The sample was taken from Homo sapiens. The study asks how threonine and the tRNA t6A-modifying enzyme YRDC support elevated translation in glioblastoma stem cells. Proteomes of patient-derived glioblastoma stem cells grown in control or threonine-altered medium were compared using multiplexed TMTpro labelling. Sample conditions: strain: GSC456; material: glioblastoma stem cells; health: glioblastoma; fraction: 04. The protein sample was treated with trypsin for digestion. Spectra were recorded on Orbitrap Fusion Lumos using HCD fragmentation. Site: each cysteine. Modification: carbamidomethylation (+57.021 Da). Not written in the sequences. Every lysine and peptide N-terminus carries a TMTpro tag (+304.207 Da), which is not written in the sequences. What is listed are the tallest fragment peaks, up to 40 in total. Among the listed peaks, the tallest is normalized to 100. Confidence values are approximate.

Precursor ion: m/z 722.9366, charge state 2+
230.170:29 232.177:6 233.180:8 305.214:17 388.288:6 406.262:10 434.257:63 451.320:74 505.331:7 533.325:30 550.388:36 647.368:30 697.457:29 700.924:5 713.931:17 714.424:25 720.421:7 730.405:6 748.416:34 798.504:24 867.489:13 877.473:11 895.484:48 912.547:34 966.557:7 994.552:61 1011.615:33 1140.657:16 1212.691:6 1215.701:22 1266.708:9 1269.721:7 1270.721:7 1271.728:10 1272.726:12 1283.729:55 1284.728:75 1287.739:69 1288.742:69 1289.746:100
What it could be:
1. EVNTFVK [0.99]
Monoisotopic mass: 1443.8583 Da; Precursor mass error: +0.3 ppm; Explained intensity: 55%; Protein's organism: Homo sapiens; Order taken from the database: none
Fragment matches: intact tag 305.21 | a1 406.26 | b1 434.26 | y1 451.32 | a2 505.33 | b2 533.33 | y2 550.39 | b3 647.37 | y3 697.46 | precursor-H2O++ 713.93 | precursor-NH3++ 714.42 | a4 720.42 | b4-H2O 730.41 | b4 748.42 | y4 798.50 | a5 867.49 | b5-H2O 877.47 | b5 895.48 | y5 912.55 | a6 966.56 | b6 994.55 | y6 1011.62